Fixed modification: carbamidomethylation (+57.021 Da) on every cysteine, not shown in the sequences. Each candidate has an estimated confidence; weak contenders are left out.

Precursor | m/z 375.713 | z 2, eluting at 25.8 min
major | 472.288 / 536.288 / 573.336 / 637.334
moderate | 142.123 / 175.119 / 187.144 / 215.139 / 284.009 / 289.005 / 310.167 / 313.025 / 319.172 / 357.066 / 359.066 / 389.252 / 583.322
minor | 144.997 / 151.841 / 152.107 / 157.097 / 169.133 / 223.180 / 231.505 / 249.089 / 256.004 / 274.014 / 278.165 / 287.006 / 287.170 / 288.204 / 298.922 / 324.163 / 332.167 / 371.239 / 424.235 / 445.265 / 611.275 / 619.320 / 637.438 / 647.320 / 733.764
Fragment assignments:
ion	m/z
y1 +R	175.119
y2 +I	288.204
y3 +T	389.252
y4 +M(+15.99)	536.288
y5 +T	637.334
y5(2+)	319.172
b2 +IT	215.139
y3-H2O	371.239
y4-CH4SO	472.288
y5-CH4SO	573.336
y5-H2O	619.320
y5-CH4SO(2+)	287.170
y5-H2O(2+)	310.167
a2	187.144
internal-TM(+15.99)	249.089
Best hit: ITM(+15.99)TIR
Certainty: 99%
Other candidates: nothing close
Share of listed intensity explained: 71%
Backbone bonds with an ion: 5 of 5
Source protein: Syntenin-1 (SDCBP, O00560)
Position in protein: 186-191
Precursor neutral mass: 749.411 Da
Order not fixed by the main ion series: none

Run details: The sample was sourced from Homo sapiens. Proteins were cut into peptides with trypsin. Fragmentation was done with HCD.